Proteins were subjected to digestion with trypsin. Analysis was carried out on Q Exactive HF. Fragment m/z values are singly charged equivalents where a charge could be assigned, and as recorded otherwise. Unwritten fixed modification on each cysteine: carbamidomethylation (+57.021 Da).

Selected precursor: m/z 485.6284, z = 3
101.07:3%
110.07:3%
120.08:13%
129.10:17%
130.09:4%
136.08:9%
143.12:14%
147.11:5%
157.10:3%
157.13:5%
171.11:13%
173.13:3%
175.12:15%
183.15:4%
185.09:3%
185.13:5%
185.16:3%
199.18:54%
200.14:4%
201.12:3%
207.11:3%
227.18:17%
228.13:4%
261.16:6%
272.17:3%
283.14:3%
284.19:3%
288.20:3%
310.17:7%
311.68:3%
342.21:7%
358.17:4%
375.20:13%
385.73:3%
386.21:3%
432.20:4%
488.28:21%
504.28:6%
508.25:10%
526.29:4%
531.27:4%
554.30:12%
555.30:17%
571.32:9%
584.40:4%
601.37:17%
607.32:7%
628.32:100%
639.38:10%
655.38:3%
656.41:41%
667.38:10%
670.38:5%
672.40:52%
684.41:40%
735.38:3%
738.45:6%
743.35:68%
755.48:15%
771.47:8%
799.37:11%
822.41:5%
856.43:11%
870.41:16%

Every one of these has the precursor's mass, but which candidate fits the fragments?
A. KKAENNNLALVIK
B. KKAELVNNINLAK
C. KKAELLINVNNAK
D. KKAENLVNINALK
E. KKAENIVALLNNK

E = KKAENIVALLNNK. Ion matches (b and y): 3 for A, 3 for B, 2 for C, 6 for D and 10 for E.

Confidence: confident
Annotation: y1 = 147.11, y2 = 261.16, y3 = 375.20, y4 = 488.28, y5 = 601.37, y6 = 672.40, y7 = 771.47, b2^2 = 129.10, b5 = 571.32, b6 = 684.41, y1-17 = 130.09, y3-17 = 358.17, y6-17 = 655.38, b5-17 = 554.30, b6-17 = 667.38, a6 = 656.41